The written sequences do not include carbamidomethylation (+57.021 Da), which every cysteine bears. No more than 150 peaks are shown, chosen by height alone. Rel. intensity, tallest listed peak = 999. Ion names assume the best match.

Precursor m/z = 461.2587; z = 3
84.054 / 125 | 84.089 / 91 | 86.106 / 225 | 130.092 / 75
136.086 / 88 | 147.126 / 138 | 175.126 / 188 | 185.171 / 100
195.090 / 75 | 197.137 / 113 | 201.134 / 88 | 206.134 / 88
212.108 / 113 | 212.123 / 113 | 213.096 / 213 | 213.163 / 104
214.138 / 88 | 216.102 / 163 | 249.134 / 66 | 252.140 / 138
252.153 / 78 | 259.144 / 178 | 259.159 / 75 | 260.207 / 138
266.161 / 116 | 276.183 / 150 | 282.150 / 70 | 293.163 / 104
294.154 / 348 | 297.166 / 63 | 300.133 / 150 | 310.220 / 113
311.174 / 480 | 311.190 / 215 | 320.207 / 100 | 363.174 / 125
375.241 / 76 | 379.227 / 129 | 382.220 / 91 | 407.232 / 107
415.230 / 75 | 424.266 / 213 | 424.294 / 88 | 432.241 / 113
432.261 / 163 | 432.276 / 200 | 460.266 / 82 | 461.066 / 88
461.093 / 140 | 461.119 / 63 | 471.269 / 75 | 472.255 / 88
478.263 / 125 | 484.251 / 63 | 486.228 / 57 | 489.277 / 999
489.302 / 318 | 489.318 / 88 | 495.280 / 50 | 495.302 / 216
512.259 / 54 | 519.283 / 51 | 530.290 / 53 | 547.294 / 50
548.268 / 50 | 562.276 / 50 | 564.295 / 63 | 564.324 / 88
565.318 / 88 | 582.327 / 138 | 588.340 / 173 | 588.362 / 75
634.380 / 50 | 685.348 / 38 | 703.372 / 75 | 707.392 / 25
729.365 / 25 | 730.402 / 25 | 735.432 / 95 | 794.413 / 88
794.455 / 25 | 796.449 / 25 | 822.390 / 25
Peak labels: 212.108 is b2; 259.144 is y2-NH3; 293.163 is b3-H2O; 311.174 is b3; 375.241 is y3; 407.232 is b4-NH3; 415.230 is y4-NH3; 424.266 is b4; 432.261 is y4; 471.269 is y5-H2O; 472.255 is y5-NH3; 478.263 is b5-NH3; 489.277 is y5; 495.302 is b5; 564.324 is b6-H2O; 582.327 is b6; 588.340 is y6; 703.372 is y7; 794.413 is b8
Assignment: NPVIASPDVGGVTR 0.99
Chemical formula: C59H100N18O20
Monoisotopic mass: 1380.7361 Da
Mass error: +13.1 ppm
Matched intensity: 36%
Source protein: Ribose-phosphate pyrophosphokinase (prs, P56184)
Protein positions: 171-184
Species: Helicobacter pylori
Residues the ladder does not order: N1-P2, V12-R14

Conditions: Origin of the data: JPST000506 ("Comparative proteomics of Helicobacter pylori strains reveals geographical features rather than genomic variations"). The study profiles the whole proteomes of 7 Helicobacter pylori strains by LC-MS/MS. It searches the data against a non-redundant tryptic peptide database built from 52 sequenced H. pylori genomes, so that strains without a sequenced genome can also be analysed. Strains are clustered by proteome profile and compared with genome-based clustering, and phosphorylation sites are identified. Experimental condition: organism: Helicobacter pylori. The peptides come from proteins digested with trypsin.